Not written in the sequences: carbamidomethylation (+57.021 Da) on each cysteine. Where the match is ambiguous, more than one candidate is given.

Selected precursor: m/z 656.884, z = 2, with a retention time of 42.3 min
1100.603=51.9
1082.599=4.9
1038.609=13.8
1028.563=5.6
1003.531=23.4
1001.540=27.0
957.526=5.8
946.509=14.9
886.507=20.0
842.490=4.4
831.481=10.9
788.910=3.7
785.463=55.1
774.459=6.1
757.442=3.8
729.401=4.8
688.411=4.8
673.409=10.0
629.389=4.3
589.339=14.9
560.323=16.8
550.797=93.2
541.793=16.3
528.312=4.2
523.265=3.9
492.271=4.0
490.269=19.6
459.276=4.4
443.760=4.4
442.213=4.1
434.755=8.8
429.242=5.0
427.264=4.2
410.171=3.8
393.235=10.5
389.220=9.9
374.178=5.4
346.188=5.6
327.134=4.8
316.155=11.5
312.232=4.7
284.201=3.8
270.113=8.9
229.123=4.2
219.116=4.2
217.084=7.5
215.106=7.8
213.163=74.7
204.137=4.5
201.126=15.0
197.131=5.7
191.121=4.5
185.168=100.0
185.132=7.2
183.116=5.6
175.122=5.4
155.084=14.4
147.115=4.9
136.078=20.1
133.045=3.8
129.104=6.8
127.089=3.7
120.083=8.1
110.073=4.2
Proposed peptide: LVVDTPVVTGNAK
P(correct): 0.90
Also possible: nothing close
Modifications: none | Molecular formula: C58H101N15O19 | Precursor neutral mass: 1311.753 Da
Assignments: y1-H2O = 129.104, y1 = 147.115, a2 = 185.168, int(PV) = 197.131, y2-NH3 = 201.126, b2 = 213.163, int(VD) = 215.106, int(DT) = 217.084, b3 = 312.232, int(VDT) = 316.155, y4 = 389.220, y8++ = 393.235, b4 = 427.264, y9-H2O++ = 434.755, y9++ = 443.760, y5 = 490.269, y10-H2O++ = 492.271, b5 = 528.312, y6 = 589.339, y7 = 688.411, y8 = 785.463, y9 = 886.507, y10 = 1001.540, y11-H2O = 1082.599, y11 = 1100.603
Likely interfering peptide: LVPGDGTITINGR [z=2] - y1 = 175.122, y3 = 346.188, y4 = 459.276, y5 = 560.323, y6 = 673.409, y7 = 774.459, y8 = 831.481, y9 = 946.509, y10 = 1003.531

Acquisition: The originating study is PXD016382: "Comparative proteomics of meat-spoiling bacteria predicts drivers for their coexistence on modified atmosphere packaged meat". Experimental condition: material: bacterial cells; medium: meat simulation medium; time: exponential growth phase. The proteins underwent trypsin digestion. Fragmentation was carried out by HCD, with Q Exactive HF-X as the instrument.